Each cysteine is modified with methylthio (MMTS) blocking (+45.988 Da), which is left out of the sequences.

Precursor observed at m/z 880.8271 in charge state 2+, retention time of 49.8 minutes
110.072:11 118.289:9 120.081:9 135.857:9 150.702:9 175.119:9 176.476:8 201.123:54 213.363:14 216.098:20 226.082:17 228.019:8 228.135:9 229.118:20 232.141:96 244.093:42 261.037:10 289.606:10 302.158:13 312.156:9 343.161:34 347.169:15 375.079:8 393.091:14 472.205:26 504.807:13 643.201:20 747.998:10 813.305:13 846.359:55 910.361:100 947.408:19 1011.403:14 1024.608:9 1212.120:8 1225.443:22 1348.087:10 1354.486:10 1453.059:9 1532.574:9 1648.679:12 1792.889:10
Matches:
#1 DINECETPGICM[+15.9949]N[+0.9840]GR: firm, 98%
Calculated mass: 1759.6344 Da | Precursor error: +3.0 ppm | Matched intensity: 75% | Bonds covered: 10 of 14 | Organism: Mus musculus | Measured neutral mass: 1759.640 Da | Residues the ladder does not order: D1-I2, C5-E6, G9-I10, C11-M12
Explained peaks: 175.119 is y1, 201.123 is a2, 216.098 is NE-CO internal, 226.082 is NE-H2O internal, 228.135 is IN internal, 229.118 is b2, 232.141 is y2, 244.093 is NE internal, 343.161 is b3, 347.169 is y3, 375.079 is NEC-H2O internal, 393.091 is NEC internal, 472.205 is b4, 643.201 is y5, 813.305 is y7, 846.359 is y8-CH4SO, 910.361 is y8, 947.408 is y9-CH4SO, 1011.403 is y9, 1225.443 is y11-CH4SO, 1354.486 is y12-CH4SO

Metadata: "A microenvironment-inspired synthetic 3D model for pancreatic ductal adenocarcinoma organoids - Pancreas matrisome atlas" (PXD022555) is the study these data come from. This one is from Mus musculus. Conditions of this sample: strain: C57BL/6; material: pancreas; health: normal; extract: extracellular matrix proteins. Proteins were cut into peptides with trypsin. Acquisition instrument: Q Exactive HF-X.